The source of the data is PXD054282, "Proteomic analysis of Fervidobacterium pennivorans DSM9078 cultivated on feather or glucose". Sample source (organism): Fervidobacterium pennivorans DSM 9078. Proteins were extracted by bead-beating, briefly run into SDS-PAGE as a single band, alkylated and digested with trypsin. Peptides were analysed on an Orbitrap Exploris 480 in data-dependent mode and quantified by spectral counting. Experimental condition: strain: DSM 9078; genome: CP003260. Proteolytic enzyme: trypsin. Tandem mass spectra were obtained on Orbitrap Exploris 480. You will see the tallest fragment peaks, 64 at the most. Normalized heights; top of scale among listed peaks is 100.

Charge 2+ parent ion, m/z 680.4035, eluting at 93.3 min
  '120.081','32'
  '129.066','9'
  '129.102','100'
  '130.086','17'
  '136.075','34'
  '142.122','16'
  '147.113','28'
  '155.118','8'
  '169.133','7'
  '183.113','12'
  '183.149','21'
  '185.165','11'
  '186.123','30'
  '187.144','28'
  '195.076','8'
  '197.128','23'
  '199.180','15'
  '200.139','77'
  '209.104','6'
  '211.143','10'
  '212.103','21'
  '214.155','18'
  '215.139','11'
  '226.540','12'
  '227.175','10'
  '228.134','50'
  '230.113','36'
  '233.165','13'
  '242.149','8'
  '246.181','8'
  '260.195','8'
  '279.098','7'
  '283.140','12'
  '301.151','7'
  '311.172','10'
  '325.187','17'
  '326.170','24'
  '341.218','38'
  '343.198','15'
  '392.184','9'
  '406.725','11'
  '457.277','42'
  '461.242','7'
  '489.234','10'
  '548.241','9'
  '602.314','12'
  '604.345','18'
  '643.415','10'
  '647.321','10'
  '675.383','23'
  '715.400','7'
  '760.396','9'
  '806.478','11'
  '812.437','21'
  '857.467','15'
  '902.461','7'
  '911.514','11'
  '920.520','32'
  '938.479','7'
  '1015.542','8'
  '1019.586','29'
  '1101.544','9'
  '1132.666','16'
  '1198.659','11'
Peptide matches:
* NLLVNYAQAILK [almost certain, 99%]
Formula: C63H106N16O17
Theoretical neutral mass: 1358.7922 Da
Precursor error: +0.2 ppm
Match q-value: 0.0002
Protein match: Leucyl aminopeptidase (Aminopeptidase T) (Ferpe_0941, H9UC08)
Protein positions: 4-15
Organism: Fervidobacterium pennivorans
Order not shown by the fragments: N1-L2, A7-I10
Assignments: 129.102: y1-H2O, 130.086: y1-NH3, 136.075: Imm-Y, 147.113: y1, 200.139: a2, 228.134: b2, 260.195: y2, 341.218: b3, 643.415: y6, 806.478: y7, 920.520: y8, 1019.586: y9, 1132.666: y10